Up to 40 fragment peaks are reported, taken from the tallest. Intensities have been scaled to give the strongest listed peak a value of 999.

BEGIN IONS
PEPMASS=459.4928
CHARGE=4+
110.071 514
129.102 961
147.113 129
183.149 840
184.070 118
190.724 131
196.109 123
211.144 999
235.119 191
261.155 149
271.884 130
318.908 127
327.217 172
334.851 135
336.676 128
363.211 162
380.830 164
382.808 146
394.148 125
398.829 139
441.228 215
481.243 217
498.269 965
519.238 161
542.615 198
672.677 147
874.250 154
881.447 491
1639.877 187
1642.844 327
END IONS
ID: KPSANM[Oxidation]PIVPHKEENK [0.90]
Modifications: oxidation on M6; Chemical formula: C79H131N23O25S; Theoretical neutral mass: 1833.9407 Da; Mass error: +0.7 ppm; Share of listed intensity explained: 50%; Residues whose order the peaks leave open: K1-N5, M6-V9, P10-K12
Peak assignments: 498.269 [b5], 129.102 [y1-H2O], 110.071 [imm. H], 881.447 [y7], 1642.844 [y15-CH4SO], 481.243 [b5-NH3], 441.228 [y7^2], 363.211 [internal-PHK], 519.238 [y4], 261.155 [y2], 147.113 [y1]

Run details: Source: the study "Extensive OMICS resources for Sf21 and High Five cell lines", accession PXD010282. Organisms in this study: Spodoptera frugiperda and Trichoplusia ni. enzyme=trypsin. The software merged each recognised isotope cluster into one peak at charge 1.